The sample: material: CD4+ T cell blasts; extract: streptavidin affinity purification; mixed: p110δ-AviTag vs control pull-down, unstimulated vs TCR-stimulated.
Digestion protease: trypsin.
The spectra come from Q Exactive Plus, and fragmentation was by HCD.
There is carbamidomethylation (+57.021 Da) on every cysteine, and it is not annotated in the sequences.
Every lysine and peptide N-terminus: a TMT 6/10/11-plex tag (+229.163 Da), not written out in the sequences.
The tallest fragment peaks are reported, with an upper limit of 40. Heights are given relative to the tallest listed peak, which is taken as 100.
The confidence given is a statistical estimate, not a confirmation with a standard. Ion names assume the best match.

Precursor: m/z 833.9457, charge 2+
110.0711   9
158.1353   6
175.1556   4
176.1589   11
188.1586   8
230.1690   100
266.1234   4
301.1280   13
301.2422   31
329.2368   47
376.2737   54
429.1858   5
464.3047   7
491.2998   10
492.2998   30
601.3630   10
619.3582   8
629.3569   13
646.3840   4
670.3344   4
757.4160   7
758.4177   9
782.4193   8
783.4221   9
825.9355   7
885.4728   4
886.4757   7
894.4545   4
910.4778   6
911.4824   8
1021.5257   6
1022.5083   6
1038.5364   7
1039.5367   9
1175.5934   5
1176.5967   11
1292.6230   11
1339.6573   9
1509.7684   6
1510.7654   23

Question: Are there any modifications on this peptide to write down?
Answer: Nope.

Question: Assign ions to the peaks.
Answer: 376.2737 y1 | 491.2998 y2 | 619.3582 y3 | 782.4193 y4 | 910.4778 y5 | 1038.5364 y6 | 1175.5934 y7 | 329.2368 b1 | 492.2998 b2 | 629.3569 b3 | 757.4160 b4 | 885.4728 b5 | 1176.5967 b7 | 301.2422 a1 | 464.3047 a2 | 601.3630 a3 | 266.1234 internal HQ | 301.1280 internal YH | 429.1858 internal YHQ | 110.0711 imm(H) | 230.1690 cleaved tag | 1039.5367 y6 13C

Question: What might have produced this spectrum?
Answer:
  VYHQQYQDK (confidence 0.99)

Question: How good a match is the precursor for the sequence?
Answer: That is an error of -6.7 ppm, since the calculated m/z is 833.9513.